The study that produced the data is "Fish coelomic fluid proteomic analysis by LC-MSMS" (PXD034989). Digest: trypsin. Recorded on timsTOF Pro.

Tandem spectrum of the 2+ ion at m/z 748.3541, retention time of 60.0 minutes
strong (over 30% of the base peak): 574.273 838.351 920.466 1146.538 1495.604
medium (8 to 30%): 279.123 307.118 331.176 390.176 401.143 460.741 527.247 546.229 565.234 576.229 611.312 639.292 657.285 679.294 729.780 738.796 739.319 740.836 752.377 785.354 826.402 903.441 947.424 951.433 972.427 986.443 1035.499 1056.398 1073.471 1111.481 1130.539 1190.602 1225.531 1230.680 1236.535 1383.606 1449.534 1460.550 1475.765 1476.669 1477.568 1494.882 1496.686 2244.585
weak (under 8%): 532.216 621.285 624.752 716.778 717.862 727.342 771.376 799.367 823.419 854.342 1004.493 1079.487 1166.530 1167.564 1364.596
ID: LSEMDPAIEESFK, 99%
Modifications: none; Theoretical neutral mass: 1494.6912 Da; Share of listed intensity explained: 18%; Bonds covered: 7 of 12; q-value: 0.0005; From protein: Cytosolic 5'-nucleotidase 1A-like (LOC122147261, A0A9Q9YRK9); Observed mass: 1494.694 Da
Peak labels: 460.74 [y8++], 576.23 [b5], 621.29 [y5-H2O], 639.29 [y5], 752.38 [y6], 823.42 [y7], 903.44 [y8-NH3], 920.47 [y8], 986.44 [b9], 1035.50 [y9], 1166.53 [y10], 1364.60 [y12-H2O]